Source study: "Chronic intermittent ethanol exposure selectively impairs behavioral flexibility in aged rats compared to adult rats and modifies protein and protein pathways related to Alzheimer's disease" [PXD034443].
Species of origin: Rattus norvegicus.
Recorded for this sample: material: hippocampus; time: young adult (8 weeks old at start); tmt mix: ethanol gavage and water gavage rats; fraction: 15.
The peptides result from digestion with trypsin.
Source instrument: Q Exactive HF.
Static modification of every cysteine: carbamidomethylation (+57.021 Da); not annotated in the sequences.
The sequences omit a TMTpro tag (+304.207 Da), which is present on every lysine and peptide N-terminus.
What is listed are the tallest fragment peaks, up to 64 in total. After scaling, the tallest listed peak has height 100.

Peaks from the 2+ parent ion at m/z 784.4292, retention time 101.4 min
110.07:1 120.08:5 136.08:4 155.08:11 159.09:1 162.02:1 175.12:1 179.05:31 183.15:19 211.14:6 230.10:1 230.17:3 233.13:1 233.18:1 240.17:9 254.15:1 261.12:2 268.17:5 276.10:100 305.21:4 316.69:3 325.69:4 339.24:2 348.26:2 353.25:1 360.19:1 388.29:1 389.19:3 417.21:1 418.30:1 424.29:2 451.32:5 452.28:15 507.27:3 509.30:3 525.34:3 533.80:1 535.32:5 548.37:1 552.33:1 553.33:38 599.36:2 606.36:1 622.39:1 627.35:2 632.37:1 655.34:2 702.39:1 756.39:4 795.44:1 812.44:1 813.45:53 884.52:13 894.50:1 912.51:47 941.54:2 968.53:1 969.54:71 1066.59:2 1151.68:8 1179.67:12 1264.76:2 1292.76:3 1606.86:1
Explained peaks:
120.08 immonium F
136.08 immonium Y
155.08 int. GP
179.05 y1
183.15 int. PI-CO
211.14 int. PI
233.13 int. PY-CO
254.15 int. VGP
261.12 int. PY
268.17 int. GPI
276.10 y2
305.21 cleaved tag
360.19 int. PYV
389.19 y3
417.21 int. PYVG
424.29 a1
452.28 b1
525.34 a2
535.32 b2-H2O
553.33 b2
622.39 a3
627.35 int. PYVGPI
632.37 b3-H2O
795.44 b4-H2O
813.45 b4
884.52 a5
894.50 b5-H2O
912.51 b5
941.54 a6
969.54 b6
1066.59 b7
1151.68 a8
1179.67 b8
1264.76 a9
1292.76 b9
Best hit: FTPYVGPIIPC (0.99)
PTMs: only the fixed ones
Calculated monoisotopic mass: 1566.8441 Da
Mass error: -0.1 ppm
Share of listed intensity explained: 88%
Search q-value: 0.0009
Cleavage: one end was not made by the enzyme
Order not shown by the fragments: P3-Y4